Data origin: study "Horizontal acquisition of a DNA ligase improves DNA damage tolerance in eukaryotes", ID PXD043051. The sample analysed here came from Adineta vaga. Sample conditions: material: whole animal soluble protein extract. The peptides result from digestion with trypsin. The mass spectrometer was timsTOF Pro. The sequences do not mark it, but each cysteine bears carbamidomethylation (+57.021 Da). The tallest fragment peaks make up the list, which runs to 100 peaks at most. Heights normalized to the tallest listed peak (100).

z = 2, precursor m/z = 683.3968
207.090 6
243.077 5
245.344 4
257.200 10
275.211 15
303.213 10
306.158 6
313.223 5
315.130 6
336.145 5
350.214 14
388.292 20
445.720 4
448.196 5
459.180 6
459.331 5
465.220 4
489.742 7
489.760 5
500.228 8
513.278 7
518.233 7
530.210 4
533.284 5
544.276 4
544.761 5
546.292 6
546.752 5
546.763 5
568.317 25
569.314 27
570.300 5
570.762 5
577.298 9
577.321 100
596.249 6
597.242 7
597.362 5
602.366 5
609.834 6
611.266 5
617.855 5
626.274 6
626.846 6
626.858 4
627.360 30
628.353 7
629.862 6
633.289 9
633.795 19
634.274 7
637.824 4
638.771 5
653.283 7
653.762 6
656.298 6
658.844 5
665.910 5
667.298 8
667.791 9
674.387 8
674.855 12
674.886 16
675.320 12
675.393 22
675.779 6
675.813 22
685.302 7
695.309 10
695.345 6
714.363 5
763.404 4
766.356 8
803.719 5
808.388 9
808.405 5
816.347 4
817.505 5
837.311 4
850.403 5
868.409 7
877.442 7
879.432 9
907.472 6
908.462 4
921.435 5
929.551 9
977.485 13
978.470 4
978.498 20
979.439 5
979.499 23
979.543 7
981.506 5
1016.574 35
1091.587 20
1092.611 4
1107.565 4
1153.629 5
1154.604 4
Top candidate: IVHSNEQVAIKK
Probability correct: 50%
Competing matches: LVHSNEQVAIKK (50%)
Neutral mass: 1364.779 Da
Annotated peaks for the leading candidate:
| m/z | ion |
|---|---|
| 577.321 | y(10) 2+ |
| 1016.574 | y(9) |
| 568.317 | y(10)-H2O 2+ |
| 979.499 | b(9) isotope |
| 675.393 | parent-NH3 2+ isotope |
| 978.498 | b(9) |
| 1091.587 | b(10) |
| 388.292 | y(3) |
| 674.886 | parent-NH3 2+ |
| 275.211 | y(2) |
| 350.214 | b(3) |
| 808.388 | b(7) |
| 929.551 | y(8) |
| 674.387 | parent-H2O 2+ |
| 907.472 | b(8) |
| 546.292 | b(10) 2+ |
| 1153.629 | y(10) |
| 489.760 | b(9) 2+ |
| 313.223 | internal-AIK |
| 533.284 | b(5)-H2O |
| 459.331 | y(4) |
| 617.855 | y(11)-H2O 2+ |
| 445.720 | b(8)-NH3 2+ |
| 626.858 | y(11) 2+ |